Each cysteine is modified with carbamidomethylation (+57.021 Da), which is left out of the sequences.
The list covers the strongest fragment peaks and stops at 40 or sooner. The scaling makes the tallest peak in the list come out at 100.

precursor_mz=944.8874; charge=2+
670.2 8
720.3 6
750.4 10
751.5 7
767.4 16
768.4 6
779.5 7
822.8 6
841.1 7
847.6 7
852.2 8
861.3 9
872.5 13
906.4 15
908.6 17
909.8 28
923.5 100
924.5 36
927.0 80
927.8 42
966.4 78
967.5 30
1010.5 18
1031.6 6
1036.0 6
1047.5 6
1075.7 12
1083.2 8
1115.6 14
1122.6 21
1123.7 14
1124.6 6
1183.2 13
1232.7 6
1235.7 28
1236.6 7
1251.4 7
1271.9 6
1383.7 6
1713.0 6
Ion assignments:
750.4,y_6 or b_6-NH3
767.4,b_6
768.4,b_6 M+1
861.3,y_7-H2O
906.4,b_8-NH3
923.5,b_8
924.5,b_8 M+1
966.4,y_8
967.5,y_8 M+1
1010.5,b_9
1047.5,y_9-H2O
1122.6,y_10
1123.7,y_10 M+1
1235.7,y_11
1236.6,y_11 M+1
1251.4,b_11-NH3
Suggested sequence: DYCSQLGVST[Formyl]ENNLTC [30%]; alternatively DYCSQLGVSTENNLT[Formyl]C [5%]; alternatively something unlisted [65%]
The doubt is over which residue is modified.
Precursor neutral mass: 1887.760 Da

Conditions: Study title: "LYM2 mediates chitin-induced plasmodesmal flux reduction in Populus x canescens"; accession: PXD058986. Sample source (organism): Populus tremula x Populus alba. Sample details: strain: INRA 717-1B4; material: leaf; extract: chitin bead affinity pull-down, SDS-PAGE gel slice in-gel tryptic digest. The peptides come from proteins digested with trypsin. Mass spectrometer used: LTQ Orbitrap Velos. Fragments were measured at unit resolution, so match them within 0.5 m/z.